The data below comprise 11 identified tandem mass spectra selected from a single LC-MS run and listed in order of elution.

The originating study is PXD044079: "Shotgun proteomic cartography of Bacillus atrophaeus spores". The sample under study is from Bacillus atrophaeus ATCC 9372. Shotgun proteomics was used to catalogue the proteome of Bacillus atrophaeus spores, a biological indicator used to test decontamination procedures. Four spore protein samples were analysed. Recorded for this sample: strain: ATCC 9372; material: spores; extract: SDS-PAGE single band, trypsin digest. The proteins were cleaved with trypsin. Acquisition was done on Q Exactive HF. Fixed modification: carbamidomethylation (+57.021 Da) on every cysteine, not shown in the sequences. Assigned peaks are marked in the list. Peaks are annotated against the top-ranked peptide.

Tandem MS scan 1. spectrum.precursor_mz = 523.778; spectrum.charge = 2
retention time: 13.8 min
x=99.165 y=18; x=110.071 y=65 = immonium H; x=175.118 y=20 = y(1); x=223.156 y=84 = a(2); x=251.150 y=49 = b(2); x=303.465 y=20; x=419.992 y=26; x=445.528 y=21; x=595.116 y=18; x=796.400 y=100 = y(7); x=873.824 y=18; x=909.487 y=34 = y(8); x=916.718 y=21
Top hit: HISVNPSHR
Posterior probability: 90%
Also possible: none
Modifications: none | Protein: Acetyltransferase (BATR1942_09500, A0ABM5LYR7)

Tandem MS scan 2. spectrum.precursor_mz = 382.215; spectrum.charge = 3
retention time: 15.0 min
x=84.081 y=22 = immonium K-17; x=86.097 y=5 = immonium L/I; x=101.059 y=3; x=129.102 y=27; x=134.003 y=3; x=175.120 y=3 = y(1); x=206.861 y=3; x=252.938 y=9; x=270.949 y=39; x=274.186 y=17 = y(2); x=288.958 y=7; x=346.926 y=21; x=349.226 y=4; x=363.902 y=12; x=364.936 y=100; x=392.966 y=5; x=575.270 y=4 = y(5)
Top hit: KLKAEDADVR
Posterior probability: 90%
Also possible: none
Modifications: none | Protein: Assembly factor BSco of the Cu(A) site of cytochrome c oxidase (BATR1942_08725, A0ABM5LXT4)

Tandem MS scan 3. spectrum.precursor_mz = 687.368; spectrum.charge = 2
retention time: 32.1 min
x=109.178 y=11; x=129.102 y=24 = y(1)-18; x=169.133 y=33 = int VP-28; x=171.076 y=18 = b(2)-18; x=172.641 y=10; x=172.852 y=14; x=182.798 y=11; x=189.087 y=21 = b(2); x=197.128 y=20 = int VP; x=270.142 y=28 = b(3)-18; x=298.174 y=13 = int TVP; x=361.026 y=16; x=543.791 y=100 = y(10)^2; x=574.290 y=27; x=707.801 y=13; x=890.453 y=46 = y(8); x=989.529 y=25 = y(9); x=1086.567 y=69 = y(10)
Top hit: STVPVGTNDDIKK
Posterior probability: 90%
Also possible: none
Modifications: none | Protein: UDP-glucose 6-dehydrogenase (BATR1942_16035, A0ABN3ZES7)

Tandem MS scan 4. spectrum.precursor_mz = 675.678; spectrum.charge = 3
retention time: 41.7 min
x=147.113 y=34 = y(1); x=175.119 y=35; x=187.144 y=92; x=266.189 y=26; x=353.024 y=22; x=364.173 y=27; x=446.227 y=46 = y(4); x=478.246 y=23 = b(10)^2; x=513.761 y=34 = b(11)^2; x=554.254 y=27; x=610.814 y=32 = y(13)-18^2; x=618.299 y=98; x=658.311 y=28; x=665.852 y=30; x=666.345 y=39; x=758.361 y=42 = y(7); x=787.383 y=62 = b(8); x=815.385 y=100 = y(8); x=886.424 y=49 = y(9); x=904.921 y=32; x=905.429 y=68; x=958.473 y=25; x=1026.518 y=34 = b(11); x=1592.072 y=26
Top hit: ATVEKGSNPAALAGPNTPSDK
Posterior probability: 90%
Also possible: none
Modifications: none | Protein: Peptidoglycan glycosyltransferase (Penicillin-binding proteins 1A and 1B) (BATR1942_09020, A0ABN3ZBA4)

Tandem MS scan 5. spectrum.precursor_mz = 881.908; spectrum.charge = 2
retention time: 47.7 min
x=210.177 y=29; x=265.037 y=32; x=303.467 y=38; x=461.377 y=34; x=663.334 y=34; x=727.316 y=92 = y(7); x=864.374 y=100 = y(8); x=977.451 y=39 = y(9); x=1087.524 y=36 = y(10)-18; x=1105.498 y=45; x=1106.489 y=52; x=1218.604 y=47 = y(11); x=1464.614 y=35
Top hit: ACNQAIQIHGGSGYMR
Posterior probability: 90%
Also possible: none
Modifications: only the fixed ones | Protein: Acyl-CoA dehydrogenase, short-chain specific (BATR1942_07185, A0ABM5LX68)

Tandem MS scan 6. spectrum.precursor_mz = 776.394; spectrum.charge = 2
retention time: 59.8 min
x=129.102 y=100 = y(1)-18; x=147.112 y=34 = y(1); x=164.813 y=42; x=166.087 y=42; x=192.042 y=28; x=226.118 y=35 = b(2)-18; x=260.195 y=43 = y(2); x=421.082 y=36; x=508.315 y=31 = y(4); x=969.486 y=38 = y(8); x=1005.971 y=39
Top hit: KDNPQFQGETFIK
Posterior probability: 90%
Also possible: none
Modifications: none | Protein: Ion channel associated enzyme (BATR1942_20010, A0ABM5M4F4)

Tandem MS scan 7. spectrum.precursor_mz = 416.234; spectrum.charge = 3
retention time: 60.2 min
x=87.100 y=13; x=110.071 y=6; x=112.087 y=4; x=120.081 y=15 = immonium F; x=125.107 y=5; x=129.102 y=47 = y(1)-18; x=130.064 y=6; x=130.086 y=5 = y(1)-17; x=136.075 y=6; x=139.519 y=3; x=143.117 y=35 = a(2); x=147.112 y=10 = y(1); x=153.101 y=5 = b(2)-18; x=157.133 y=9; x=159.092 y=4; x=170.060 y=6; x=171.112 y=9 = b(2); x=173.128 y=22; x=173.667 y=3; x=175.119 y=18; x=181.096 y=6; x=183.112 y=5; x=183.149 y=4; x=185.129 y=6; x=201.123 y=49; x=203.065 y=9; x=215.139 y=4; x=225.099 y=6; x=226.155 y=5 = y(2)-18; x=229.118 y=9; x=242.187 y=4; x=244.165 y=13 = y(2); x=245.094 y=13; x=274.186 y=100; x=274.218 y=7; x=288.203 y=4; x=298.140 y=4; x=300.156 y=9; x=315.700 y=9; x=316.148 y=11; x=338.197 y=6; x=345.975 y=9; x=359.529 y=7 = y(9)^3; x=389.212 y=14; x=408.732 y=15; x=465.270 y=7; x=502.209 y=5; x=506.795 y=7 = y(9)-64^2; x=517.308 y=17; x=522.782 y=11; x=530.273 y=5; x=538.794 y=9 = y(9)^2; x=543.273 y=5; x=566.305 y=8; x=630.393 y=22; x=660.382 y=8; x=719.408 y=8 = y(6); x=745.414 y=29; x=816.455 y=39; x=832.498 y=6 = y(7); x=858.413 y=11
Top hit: AVPM(ox)IEAFKPK
Posterior probability: 99%
Also possible: none
Modifications: oxidation on M4 | Protein: 1-deoxy-D-xylulose 5-phosphate reductoisomerase (dxr, A0ABM5LWK5)
Probable second peptide in the scan: LSDIADIKDVR/3 at m/z 415.57, with y(1) 175.12, b(2) 201.12, y(2) 274.19, b(3) 316.15, y(3) 389.21, y(4) 517.31, y(5) 630.39, y(6) 745.41, y(7) 816.46

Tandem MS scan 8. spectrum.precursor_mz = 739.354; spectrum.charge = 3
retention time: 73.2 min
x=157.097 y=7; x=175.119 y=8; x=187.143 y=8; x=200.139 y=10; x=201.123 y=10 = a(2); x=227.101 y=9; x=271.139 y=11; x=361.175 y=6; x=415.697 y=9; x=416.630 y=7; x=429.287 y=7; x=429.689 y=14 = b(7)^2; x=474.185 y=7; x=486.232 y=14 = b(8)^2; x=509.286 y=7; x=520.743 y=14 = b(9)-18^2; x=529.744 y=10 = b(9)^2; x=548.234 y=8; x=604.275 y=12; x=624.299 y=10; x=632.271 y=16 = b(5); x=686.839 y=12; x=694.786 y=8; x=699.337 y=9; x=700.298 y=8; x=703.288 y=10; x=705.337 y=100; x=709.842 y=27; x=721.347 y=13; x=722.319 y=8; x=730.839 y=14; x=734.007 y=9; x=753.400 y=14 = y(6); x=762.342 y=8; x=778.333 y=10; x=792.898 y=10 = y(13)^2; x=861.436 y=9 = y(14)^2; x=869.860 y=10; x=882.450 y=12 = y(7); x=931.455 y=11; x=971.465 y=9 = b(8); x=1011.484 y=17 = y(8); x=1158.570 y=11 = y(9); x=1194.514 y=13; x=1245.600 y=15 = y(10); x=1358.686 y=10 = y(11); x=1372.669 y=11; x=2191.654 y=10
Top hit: DLHEHPELSFEEFETTKK
Posterior probability: 90%
Also possible: none
Modifications: none | Protein: Amidohydrolase (BATR1942_20570, A0ABM5M493)

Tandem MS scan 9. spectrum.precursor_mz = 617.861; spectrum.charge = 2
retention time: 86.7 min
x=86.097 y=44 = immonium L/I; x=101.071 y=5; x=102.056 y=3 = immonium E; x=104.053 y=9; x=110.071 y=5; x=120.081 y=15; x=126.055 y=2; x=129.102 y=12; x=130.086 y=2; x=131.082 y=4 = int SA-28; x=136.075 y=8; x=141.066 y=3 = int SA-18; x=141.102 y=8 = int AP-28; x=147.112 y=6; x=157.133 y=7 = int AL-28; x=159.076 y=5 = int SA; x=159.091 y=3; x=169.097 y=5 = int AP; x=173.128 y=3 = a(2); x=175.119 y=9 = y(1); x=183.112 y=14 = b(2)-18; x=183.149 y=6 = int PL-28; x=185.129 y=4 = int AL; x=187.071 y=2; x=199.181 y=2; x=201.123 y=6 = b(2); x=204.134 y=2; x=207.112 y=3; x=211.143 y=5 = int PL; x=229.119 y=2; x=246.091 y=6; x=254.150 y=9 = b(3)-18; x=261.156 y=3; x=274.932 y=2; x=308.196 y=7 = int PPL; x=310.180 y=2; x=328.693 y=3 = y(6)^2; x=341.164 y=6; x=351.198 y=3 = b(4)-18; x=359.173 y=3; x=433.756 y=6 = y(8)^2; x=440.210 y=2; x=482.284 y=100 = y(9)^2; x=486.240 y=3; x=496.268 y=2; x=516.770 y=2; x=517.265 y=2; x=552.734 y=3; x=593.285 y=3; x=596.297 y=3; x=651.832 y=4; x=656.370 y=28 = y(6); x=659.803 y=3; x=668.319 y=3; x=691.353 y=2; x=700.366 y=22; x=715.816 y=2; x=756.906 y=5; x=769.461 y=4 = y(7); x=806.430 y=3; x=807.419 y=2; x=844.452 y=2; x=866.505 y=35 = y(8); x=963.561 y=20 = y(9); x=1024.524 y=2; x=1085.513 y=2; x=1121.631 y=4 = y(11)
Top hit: ISAPPLPEAALR
Posterior probability: 99%
Also possible: none
Modifications: none | Protein: Morphogenetic spore protein (Stage VI sporulation) (BATR1942_11825, A0ABN3ZAX3)

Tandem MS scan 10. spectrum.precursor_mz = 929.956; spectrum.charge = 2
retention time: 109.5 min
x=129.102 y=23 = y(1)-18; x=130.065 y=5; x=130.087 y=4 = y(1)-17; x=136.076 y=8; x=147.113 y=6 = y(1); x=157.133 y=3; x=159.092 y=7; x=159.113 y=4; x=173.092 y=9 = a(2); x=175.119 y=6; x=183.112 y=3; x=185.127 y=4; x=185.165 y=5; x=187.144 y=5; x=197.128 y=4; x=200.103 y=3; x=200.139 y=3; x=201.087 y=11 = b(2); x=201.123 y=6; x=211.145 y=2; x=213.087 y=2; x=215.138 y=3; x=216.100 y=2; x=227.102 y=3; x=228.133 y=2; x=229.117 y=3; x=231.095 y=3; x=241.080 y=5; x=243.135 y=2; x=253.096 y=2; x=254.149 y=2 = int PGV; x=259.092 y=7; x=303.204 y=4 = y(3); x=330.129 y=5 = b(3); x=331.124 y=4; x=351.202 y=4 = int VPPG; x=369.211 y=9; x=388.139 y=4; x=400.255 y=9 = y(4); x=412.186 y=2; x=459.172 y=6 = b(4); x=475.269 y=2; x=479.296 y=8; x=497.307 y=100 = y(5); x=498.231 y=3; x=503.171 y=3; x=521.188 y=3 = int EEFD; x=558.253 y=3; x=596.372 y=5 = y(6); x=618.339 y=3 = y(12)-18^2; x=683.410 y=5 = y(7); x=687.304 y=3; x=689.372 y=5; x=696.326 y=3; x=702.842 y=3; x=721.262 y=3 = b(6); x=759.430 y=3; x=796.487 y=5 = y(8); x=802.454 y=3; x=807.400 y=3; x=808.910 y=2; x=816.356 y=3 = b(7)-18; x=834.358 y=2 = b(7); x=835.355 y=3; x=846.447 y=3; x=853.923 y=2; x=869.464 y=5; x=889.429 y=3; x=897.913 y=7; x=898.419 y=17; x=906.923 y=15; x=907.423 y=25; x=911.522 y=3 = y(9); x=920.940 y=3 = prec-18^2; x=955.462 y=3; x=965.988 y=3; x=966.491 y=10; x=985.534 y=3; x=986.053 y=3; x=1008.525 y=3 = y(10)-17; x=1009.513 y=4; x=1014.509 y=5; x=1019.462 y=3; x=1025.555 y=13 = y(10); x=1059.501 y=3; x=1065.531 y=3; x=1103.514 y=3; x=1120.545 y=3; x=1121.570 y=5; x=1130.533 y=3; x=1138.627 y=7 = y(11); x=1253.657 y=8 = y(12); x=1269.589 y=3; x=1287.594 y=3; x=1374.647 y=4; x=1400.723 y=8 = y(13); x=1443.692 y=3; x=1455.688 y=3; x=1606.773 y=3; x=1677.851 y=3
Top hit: AEEEFDLNDLSVPPGVK
Posterior probability: 99%
Also possible: none
Modifications: none | Protein: RNA polymerase sigma factor SigA (sigA, A0ABM5LZD1)

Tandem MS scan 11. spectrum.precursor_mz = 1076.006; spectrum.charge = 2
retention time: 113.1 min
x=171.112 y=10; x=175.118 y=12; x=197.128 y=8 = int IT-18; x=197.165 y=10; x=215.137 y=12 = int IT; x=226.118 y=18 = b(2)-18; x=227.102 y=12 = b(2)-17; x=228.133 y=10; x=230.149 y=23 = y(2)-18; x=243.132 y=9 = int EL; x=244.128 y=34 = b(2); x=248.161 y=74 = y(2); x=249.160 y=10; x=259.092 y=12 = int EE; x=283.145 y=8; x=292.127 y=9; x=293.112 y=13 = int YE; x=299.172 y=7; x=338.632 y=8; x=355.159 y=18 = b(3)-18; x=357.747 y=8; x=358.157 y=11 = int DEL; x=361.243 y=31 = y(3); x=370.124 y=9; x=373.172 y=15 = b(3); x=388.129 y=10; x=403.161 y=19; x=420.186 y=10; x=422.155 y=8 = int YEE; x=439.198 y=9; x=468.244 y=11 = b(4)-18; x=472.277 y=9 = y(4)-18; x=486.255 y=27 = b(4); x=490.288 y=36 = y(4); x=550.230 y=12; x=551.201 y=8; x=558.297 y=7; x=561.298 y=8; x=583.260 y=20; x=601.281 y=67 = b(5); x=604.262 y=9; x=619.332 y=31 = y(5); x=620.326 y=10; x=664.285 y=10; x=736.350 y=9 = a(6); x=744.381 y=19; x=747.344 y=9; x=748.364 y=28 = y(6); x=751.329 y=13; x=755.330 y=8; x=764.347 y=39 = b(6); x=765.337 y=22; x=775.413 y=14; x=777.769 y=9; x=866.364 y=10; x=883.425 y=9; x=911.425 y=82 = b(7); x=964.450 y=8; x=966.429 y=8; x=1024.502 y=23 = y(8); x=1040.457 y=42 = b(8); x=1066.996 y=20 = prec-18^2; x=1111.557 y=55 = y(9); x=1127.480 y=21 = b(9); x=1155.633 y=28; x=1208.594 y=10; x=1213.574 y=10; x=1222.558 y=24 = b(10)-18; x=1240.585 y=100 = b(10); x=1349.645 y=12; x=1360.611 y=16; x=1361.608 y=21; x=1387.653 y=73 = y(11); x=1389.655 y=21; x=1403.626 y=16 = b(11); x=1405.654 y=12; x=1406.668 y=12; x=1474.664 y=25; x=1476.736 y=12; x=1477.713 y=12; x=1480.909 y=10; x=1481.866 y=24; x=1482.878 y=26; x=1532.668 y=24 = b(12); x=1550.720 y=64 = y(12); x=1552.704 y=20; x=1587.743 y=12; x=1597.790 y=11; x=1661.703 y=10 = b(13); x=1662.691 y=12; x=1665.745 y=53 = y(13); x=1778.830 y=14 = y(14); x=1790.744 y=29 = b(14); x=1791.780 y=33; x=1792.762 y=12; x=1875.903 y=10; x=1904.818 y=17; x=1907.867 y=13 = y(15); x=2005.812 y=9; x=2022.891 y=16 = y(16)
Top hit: KDELDYFESIYEEEITK
Posterior probability: 99%
Also possible: none
Modifications: none | Protein: PhoH-like protein (BATR1942_10980, A0ABN3ZC73)